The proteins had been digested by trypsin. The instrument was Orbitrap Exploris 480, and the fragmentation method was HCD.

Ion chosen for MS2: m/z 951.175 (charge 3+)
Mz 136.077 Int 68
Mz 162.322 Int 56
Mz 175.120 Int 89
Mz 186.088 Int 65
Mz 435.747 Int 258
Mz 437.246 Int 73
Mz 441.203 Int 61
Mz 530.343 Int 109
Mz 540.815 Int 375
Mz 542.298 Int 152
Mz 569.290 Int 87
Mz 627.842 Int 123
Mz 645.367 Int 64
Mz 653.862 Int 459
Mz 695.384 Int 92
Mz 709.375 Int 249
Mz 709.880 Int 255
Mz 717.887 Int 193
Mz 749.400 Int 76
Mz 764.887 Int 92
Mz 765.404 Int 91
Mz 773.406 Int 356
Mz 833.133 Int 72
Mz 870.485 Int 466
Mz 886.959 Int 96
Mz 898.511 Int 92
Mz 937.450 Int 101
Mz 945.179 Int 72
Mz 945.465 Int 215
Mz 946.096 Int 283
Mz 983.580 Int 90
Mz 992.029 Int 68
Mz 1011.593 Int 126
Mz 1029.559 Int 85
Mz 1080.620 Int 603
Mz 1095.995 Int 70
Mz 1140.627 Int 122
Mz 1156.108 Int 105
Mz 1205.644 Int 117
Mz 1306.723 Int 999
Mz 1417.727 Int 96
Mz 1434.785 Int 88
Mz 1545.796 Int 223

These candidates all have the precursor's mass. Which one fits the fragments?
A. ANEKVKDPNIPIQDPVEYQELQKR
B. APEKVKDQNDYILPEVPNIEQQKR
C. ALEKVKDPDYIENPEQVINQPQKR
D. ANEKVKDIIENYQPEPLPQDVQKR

Option D.

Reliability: confident, 99%
Matched peaks:
m/z 1306.72: y11+
m/z 1080.62: y9+
m/z 870.49: y7+
m/z 653.86: y11++
m/z 540.82: y9++
m/z 773.41: b13++
m/z 435.75: y7++
m/z 709.88: b12++ 13C
m/z 709.38: b12++
m/z 1545.80: b13+
m/z 717.89: y12++
m/z 542.30: b5+
m/z 1011.59: b9+
m/z 627.84: b11++
m/z 1140.63: b10+
m/z 530.34: y4+
m/z 1417.73: b12+
m/z 898.51: b8+
m/z 764.89: b13-NH3++
m/z 983.58: y8+
m/z 175.12: y1+
m/z 1434.79: y12+
m/z 945.18: precursor-H2O+++
m/z 136.08: imm Y
m/z 186.09: b2+
m/z 645.37: y5+